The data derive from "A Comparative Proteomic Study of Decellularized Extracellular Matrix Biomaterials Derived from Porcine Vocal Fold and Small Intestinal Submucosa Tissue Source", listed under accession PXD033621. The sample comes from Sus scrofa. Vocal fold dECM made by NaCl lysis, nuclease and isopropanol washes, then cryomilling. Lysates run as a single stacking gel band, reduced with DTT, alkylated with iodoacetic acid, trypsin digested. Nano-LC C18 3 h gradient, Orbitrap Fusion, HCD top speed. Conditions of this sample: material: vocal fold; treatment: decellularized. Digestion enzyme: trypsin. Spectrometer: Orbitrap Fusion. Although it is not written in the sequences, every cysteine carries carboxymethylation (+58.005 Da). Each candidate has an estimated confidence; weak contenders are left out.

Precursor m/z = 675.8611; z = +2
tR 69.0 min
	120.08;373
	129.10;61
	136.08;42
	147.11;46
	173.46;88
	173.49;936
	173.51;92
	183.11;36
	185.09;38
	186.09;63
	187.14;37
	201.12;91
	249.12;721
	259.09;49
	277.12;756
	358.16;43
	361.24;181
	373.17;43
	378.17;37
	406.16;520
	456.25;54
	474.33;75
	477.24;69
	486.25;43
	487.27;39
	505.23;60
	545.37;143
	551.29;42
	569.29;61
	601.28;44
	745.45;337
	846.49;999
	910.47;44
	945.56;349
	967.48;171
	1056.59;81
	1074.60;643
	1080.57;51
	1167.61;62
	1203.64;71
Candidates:
1. FEEVTAEAITLK 0.99
Modifications: none
Elemental formula: C61H99N13O21
Precursor error: -0.1 ppm
Explained intensity: 75%
Precursor neutral mass: 1349.708 Da
Peak labels: 846.49 y8 | 277.12 b2 | 249.12 a2 | 1074.60 y10 | 406.16 b3 | 120.08 immonium F | 945.56 y9 | 745.45 y7 | 361.24 y3 | 545.37 y5 | 201.12 int. VT | 1056.59 y10-H2O | 474.33 y4 | 1203.64 y11 | 477.24 a4 | 129.10 y1-H2O | 505.23 b4 | 259.09 int. EE | 147.11 y1 | 358.16 int. EEV | 373.17 int. TAEA | 378.17 a3 | 183.11 int. VT-H2O